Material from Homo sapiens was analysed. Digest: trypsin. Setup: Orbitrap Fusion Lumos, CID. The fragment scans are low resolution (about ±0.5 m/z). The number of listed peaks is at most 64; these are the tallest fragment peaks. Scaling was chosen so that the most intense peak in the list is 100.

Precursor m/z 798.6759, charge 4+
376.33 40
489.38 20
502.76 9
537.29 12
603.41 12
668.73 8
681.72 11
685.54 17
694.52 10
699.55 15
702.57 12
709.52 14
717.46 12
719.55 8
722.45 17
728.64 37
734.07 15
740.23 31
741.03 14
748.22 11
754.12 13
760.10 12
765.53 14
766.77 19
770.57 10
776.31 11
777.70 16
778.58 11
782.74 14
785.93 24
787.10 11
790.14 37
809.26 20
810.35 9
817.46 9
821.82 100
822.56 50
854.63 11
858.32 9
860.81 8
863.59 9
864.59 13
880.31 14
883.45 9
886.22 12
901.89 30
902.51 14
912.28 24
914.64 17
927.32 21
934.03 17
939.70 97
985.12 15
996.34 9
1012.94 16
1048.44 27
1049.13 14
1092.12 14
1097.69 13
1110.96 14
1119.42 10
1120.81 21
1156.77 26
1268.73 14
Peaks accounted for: 821.82 b(11)^2+, 376.33 y(1), 740.23 b(10)^2+, 1048.44 b(15)^2+, 489.38 y(2), 717.46 y(4), 603.41 y(3)
Proposed peptide: (+229.16)-SAK(+229.16)PMVFAGMYPLDQSEYNNLK(+229.16) via the M+1 peak
Confidence in the match: unlikely, 35%
Also possible: (+229.16)-SAK(+229.16)PMVFAGMYPLDQ(+0.98)SEYNNLK(+229.16), unlikely, 20%
The 1 Da shift has two readings: isotope or deamidation.